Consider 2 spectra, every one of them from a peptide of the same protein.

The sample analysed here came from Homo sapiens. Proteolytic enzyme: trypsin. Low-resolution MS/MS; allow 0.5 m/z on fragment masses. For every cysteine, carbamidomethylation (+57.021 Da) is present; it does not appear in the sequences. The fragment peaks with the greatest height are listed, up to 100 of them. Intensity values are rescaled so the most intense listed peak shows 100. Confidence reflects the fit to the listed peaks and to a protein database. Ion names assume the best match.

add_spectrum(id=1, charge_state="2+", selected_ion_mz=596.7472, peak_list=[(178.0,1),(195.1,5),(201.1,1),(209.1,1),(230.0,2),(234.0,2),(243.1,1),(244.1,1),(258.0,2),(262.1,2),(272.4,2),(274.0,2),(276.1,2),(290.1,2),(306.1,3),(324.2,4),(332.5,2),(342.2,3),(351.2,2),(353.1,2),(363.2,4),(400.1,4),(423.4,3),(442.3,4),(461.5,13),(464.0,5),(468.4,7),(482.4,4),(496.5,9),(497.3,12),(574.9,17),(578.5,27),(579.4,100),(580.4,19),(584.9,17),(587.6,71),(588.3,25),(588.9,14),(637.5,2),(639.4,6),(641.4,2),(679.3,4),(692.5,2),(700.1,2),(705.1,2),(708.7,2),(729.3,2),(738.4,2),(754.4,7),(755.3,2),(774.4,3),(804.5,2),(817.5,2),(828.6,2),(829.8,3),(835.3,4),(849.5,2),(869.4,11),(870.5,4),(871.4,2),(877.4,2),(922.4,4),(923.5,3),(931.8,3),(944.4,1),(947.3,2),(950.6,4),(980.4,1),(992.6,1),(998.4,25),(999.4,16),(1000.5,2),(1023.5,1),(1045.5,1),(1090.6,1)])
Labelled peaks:
y(5)+: 639.4
y(6)+: 754.4
y(7)+: 869.4
y(8)+: 998.4
b(2)+: 195.1
b(3)+: 324.2
b(8)+: 947.3
b(3)-H2O+: 306.1
precursor-H2O++: 587.6
y(6)+ isotope: 755.3
y(7)+ isotope: 870.5
y(8)+ isotope: 999.4
Best match: GHEDDSYE(+14.02)AR [90%]

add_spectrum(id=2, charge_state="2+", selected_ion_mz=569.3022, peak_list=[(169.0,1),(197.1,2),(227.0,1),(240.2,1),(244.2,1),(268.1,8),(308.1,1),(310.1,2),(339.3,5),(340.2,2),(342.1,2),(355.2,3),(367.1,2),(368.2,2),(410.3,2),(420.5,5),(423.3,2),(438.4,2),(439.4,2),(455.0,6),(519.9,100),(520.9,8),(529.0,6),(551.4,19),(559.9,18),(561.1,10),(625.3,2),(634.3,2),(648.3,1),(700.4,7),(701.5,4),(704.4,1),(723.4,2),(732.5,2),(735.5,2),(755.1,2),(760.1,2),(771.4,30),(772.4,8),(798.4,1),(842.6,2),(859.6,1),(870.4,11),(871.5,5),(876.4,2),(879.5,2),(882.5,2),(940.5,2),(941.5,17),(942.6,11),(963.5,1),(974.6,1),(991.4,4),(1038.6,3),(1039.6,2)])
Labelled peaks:
y(2)+: 310.1
y(3)+: 423.3
y(5)+: 700.4
y(6)+: 771.4
y(7)+: 870.4
y(8)+: 941.5
y(9)+: 1038.6
y(9)++: 519.9
b(2)+: 197.1
b(3)+: 268.1
b(4)+: 367.1
b(5)+: 438.4
b(9)+: 991.4
b(5)-H2O+: 420.5
a(4)+: 339.3
precursor-H2O++: 559.9
y(5)+ isotope: 701.5
y(6)+ isotope: 772.4
y(7)+ isotope: 871.5
y(8)+ isotope: 942.6
y(9)+ isotope: 1039.6
Best match: VPAVANYIM(+31.99)K [90%]

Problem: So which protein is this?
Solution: Activity-dependent neuroprotector homeobox protein (ADNP, Q9H2P0).

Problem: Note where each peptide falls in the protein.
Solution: VPAVANYIMK (474-483), GHEDDSYEAR (758-767).

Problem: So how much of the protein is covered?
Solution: Coverage: 20 of 1102 residues, 2%.